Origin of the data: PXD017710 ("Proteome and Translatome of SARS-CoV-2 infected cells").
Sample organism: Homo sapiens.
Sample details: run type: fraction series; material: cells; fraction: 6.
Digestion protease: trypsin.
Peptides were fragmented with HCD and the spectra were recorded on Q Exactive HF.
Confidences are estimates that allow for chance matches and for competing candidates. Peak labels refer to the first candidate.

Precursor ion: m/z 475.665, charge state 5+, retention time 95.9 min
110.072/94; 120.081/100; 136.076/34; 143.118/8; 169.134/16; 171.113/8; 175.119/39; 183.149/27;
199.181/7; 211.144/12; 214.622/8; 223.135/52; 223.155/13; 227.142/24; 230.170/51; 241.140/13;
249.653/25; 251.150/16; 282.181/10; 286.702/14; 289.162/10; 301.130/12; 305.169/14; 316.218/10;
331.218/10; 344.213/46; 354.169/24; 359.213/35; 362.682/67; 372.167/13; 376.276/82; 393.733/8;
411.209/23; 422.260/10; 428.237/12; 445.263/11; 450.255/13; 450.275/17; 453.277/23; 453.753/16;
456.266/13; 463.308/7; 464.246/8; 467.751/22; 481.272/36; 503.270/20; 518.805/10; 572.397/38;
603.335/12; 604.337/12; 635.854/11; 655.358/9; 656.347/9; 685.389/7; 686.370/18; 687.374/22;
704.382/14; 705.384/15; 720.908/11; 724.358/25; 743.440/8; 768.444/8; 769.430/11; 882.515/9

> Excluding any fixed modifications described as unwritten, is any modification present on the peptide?
Modified: yes (a TMT 6/10/11-plex tag on the N-terminus).

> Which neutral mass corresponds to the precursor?
2373.289 Da, from (m/z − 1.00728) × 5.

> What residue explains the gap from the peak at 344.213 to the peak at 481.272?
The spacing of 137.059 matches histidine (H), whose residue mass is 137.059.

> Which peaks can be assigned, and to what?
y1 175.119; y2 331.218; y3 445.263; y3^2 223.135; y6^2 393.733; y7^2 450.275; y8^2 518.805; y10^2 635.854; y11^2 685.389; y12^2 720.908; b1 344.213; b2 481.272; b2^2 241.140; b3^2 305.169; b4 724.358; b4^2 362.682; b5^2 411.209; b6^2 467.751; b7^2 503.270; y3-NH3 428.237; y3-NH3^2 214.622; y5-H2O 655.358; y5-NH3 656.347; y6-H2O 768.444; y6-NH3 769.430; y7-NH3 882.515; b2-NH3 464.246; b4-NH3^2 354.169; a1 316.218; a2 453.277; int AV-CO 143.118; int AV 171.113; int PL-CO 183.149; int PL 211.144; int HL-CO 223.155; int HL 251.150; int PLA 282.181; int YH 301.130; int AYH 372.167; Imm-H 110.072; Imm-Y 136.076; intact tag 230.170

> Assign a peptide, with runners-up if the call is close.
[+229.1629]-NHQDPLAVAYHLIIDNRR
P(correct): 99%
Could also be: none

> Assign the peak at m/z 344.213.
Identity of m/z 344.213: b1 - the first residue (N), charge 1+.